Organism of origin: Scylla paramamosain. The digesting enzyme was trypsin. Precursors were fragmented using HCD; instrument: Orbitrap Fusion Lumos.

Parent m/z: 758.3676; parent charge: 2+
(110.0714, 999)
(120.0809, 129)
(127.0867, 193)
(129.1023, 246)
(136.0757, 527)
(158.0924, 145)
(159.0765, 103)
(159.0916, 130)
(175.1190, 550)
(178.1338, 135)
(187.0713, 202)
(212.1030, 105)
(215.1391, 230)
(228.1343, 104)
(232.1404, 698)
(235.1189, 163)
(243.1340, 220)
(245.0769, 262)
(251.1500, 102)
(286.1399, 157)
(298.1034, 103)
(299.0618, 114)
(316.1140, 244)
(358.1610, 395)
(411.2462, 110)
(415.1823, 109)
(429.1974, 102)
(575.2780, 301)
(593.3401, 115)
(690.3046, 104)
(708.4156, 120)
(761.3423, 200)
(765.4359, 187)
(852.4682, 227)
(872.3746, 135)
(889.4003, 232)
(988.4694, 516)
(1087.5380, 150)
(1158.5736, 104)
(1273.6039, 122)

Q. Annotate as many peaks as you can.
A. 175.1190 -> y1 +R, 232.1404 -> y2 +G, 575.2780 -> y5 +EVD, 690.3046 -> y6 +D, 761.3423 -> y7 +A, 889.4003 -> y8 +Q, 988.4694 -> y9 +V, 1087.5380 -> y10 +V, 1158.5736 -> y11 +A, 1273.6039 -> y12 +D, 243.1340 -> b2 +IE, 358.1610 -> b3 +D, 429.1974 -> b4 +A, 158.0924 -> y1-NH3, 872.3746 -> y8-NH3, 215.1391 -> a2, 159.0765 -> int. DA-CO, 187.0713 -> int. DA, 228.1343 -> int. VQ, 245.0769 -> int. ED, 286.1399 -> int. DAV, 298.1034 -> int. EDA-H2O, 316.1140 -> int. EDA, 415.1823 -> int. EDAV

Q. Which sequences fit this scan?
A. {"IEDAVVQADEVDGR": "99%"}

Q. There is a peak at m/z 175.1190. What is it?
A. m/z: 175.1190 | Ion: y1 | Description: the last residue (R), charge 1+